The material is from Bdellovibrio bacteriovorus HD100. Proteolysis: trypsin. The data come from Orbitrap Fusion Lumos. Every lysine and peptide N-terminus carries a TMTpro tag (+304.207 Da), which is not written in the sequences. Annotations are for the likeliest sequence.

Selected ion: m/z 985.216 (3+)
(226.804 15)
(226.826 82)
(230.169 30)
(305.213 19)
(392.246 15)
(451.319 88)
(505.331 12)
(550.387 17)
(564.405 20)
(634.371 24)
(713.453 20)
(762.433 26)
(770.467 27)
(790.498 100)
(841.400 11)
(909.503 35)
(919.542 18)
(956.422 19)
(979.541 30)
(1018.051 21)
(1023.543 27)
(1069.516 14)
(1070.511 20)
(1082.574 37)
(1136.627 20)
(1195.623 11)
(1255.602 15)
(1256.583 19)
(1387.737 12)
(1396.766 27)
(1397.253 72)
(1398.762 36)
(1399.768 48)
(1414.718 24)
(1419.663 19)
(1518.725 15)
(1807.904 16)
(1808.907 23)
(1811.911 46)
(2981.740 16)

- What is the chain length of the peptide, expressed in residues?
  Length: 17 residues.

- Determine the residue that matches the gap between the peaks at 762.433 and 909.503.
  Gap: 147.070 | Match: phenylalanine (F) | Residue mass: 147.068

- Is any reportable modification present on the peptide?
  No, none.

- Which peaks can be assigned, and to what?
  451.319 = y1, 564.405 = y2, 790.498 = y4, 919.542 = y5, 770.467 = y8++, 392.246 = b1, 505.331 = b2, 634.371 = b3, 762.433 = b4, 909.503 = b5, 1023.543 = b6, 1136.627 = b7, 1414.718 = b9, 1018.051 = b12++, 1082.574 = b13++, 1195.623 = b15++, 979.541 = parent-NH3+++, 305.213 = whole tag

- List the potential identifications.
  SLEQFNIYDTSKEPEIK
Conf.: almost certain, 99%
Apparently also in the isolation window: GGYGSDDLWYVK (2+), giving 550.387 = y2, 713.453 = y3, 841.400 = b6, 956.422 = b7, 1069.516 = b8